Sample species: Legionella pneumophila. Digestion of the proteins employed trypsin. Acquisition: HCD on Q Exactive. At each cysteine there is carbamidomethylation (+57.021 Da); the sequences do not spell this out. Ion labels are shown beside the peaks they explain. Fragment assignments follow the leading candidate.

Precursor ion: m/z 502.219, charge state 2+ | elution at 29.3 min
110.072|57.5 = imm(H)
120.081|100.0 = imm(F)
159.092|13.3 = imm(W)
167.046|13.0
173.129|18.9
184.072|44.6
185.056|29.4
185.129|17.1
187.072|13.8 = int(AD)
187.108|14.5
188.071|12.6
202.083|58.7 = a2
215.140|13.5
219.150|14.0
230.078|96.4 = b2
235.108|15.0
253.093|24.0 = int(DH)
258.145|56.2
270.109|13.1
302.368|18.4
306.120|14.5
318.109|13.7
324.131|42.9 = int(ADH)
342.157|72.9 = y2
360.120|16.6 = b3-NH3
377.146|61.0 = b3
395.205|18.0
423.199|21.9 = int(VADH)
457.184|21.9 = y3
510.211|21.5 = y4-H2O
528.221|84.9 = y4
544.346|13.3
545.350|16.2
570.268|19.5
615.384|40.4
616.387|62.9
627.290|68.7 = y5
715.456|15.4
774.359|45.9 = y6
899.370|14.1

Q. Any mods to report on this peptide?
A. None to report.

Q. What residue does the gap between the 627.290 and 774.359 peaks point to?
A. Gap 147.069: phenylalanine (F), residue mass 147.068.

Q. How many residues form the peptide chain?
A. Its length is 8 residues.

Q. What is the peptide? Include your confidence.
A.
* NDFVADHW - 99%

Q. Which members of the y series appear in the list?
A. y2, y3, y4, y5 and y6.

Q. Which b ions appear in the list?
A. b2 and b3.

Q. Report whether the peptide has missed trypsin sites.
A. None were missed.

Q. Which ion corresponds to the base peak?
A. It is imm(F) at m/z 120.081: the immonium ion of phenylalanine.